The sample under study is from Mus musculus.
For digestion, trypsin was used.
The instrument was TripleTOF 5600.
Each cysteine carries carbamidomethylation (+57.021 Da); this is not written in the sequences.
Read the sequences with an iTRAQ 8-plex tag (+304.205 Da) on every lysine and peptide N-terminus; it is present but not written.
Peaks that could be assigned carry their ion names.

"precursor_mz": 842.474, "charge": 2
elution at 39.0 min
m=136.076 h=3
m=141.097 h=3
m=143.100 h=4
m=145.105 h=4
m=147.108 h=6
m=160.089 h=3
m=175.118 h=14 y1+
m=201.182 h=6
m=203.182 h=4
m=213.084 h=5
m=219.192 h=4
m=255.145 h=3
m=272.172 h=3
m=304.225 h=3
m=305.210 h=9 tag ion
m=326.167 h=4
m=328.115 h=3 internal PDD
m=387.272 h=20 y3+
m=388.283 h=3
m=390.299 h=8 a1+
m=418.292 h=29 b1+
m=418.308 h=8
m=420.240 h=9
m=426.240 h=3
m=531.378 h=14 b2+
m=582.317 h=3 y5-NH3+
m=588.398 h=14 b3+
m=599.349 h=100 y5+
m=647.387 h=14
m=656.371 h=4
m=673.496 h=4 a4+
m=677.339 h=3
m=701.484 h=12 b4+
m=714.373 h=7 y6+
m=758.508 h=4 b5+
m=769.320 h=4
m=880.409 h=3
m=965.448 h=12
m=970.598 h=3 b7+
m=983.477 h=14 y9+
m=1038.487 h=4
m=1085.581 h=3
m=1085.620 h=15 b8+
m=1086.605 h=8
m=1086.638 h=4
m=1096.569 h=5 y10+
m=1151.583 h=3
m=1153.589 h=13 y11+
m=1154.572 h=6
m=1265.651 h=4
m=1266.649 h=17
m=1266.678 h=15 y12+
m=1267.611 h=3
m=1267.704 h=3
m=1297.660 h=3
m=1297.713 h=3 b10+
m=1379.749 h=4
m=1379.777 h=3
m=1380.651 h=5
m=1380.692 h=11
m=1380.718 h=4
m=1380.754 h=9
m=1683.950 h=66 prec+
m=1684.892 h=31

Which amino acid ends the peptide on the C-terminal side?
Arginine [R].

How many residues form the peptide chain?
13 amino acid residues.

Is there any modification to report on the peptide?
The answer is no.

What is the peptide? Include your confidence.
1. ILGIGPDDPDLVR, 99%